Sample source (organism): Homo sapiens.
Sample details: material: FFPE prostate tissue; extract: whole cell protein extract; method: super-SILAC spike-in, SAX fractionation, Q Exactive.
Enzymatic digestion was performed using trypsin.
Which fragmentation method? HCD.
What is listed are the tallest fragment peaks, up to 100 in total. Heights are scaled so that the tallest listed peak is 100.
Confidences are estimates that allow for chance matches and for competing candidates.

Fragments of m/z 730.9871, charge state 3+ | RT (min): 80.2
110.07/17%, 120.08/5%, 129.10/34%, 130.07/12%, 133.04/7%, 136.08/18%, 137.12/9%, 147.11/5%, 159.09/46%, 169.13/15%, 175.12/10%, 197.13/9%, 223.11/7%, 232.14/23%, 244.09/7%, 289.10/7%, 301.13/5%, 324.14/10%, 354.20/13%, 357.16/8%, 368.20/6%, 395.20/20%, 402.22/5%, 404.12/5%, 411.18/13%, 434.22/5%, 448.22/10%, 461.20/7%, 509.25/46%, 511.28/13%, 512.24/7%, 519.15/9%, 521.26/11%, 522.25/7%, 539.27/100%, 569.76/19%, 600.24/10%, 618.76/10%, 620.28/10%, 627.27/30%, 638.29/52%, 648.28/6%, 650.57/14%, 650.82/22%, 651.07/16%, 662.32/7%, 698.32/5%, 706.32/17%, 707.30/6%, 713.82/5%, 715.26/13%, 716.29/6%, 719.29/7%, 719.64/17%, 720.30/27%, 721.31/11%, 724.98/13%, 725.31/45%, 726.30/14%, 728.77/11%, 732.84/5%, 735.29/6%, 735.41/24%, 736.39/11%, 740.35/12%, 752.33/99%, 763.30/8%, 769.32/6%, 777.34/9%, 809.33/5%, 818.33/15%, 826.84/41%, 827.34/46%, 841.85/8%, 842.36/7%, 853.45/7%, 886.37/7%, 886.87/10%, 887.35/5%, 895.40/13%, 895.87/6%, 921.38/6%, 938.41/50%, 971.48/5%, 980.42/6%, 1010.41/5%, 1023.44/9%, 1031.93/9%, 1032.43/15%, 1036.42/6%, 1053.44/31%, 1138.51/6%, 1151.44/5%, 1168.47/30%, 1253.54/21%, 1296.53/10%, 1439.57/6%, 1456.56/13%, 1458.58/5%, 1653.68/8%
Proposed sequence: KSWHPVC(cam)QDDWNENYGR, confident
PTMs: carbamidomethylation on C7
Protein: Transmembrane protease serine 2 (TMPRSS2, O15393)
Position in protein: 166-182
Organism: Homo sapiens
Peak labels:
* 539.27 = b4
* 752.33 = y6
* 638.29 = y5
* 938.41 = y7
* 159.09 = W immonium
* 509.25 = y4
* 827.34 = y13^2+ M+1
* 725.31 = precursor-NH3^3+
* 826.84 = y13^2+
* 1053.44 = y8
* 627.27 = b10^2+
* 1168.47 = y9
* 232.14 = y2
* 1253.54 = b10
* 395.20 = y3
* 569.76 = b9^2+
* 136.08 = Y immonium
* 110.07 = H immonium
* 169.13 = int PV-CO
* 1032.43 = y16^2+ M+1
* 818.33 = y13-NH3^2+
* 724.98 = precursor-H2O^3+
* 511.28 = a4
* 411.18 = int SWH
* 1456.56 = y11
* 521.26 = b4-H2O
* 448.22 = b7^2+
* 324.14 = int WH
* 620.28 = y5-H2O
* 600.24 = int PVC(cam)QD
* 1296.53 = y10
* 175.12 = y1
* 886.87 = y14-NH3^2+
* 618.76 = b10-NH3^2+
* 519.15 = int C(cam)QDD
* 1031.93 = y16^2+
* 197.13 = int PV
* 777.34 = b12^2+
* 357.16 = int PVC(cam)
* 841.85 = b13^2+
* 461.20 = y7-NH3^2+
* 244.09 = int QD
* 289.10 = int C(cam)Q
* 512.24 = b8^2+
* 522.25 = b4-NH3
* 886.37 = y14-H2O^2+
* 133.04 = C(cam) immonium
* 1036.42 = y8-NH3
* 980.42 = b15^2+
* 1138.51 = b9
* 368.20 = b6^2+
* 921.38 = y7-NH3
* 1151.44 = y9-NH3
* 404.12 = int C(cam)QD
* 301.13 = int WN
* 402.22 = b3